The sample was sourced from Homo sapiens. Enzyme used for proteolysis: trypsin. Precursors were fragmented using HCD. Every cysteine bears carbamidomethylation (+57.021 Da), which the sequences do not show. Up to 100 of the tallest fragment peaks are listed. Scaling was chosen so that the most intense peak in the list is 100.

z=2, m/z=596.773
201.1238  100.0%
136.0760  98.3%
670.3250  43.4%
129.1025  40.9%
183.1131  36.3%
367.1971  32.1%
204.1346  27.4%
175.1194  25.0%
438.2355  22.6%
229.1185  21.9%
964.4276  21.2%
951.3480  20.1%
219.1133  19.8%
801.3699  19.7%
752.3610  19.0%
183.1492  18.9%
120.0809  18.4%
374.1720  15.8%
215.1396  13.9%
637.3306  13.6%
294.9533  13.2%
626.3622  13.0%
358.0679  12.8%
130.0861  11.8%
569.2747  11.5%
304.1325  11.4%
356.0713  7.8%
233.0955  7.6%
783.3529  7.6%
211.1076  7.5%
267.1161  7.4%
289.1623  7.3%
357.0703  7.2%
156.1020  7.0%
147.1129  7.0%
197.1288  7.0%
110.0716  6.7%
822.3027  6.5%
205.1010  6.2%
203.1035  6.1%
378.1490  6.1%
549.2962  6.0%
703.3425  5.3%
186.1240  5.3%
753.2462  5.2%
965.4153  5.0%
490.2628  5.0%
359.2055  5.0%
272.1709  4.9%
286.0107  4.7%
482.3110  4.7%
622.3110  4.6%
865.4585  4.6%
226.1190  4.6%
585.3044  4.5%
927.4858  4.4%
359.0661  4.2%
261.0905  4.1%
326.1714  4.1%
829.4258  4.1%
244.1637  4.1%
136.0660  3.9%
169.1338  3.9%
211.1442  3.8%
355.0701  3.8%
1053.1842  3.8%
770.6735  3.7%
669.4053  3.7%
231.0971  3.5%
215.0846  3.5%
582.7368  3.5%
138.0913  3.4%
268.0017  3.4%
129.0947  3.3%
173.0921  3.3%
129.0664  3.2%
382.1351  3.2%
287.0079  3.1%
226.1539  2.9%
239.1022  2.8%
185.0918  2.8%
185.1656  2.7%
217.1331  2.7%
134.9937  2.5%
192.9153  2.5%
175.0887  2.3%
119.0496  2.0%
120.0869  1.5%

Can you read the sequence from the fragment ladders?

Precursor m/z 596.773, charge 2+, neutral mass 1191.531 Da.

The y series goes from the C-terminus, and its starting value is water plus a proton (19.018):
y1 147.1129: +128.0951 = K
y2 204.1346: +57.0217 = G
y3 367.1971: +163.0625 = Y
y4 438.2355: +71.0384 = A
y5 569.2747: +131.0392 = M
y6 670.3250: +101.0503 = T
y7 801.3699: +131.0449 = M
y8 964.4276: +163.0577 = Y
Remaining mass between the last y ion and MH+: 228.11 = possibly D + L/I, or E + V, or M + P (order not shown)

Result: [gap 228.11]YMTMAYGK, incomplete where a mass is shown.

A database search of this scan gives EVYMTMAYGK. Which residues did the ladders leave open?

Gap 228.11 -> EV (228.111)
The whole peptide comes to 1191.530 Da, against 1191.531 measured.

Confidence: confident, 99%
Interpreted peaks: 201.12 a2 | 136.08 imm(Y) | 670.33 y6 | 129.10 y1-H2O | 367.20 y3 | 204.13 y2 | 438.24 y4 | 229.12 b2 | 964.43 y8 | 801.37 y7 | 374.17 b3-H2O | 130.09 y1-NH3 | 569.27 y5 | 304.13 TMA internal | 233.10 MT internal | 783.35 y7-H2O | 211.11 b2-H2O | 147.11 y1 | 205.10 MT-CO internal | 186.12 y2-H2O | 215.08 MT-H2O internal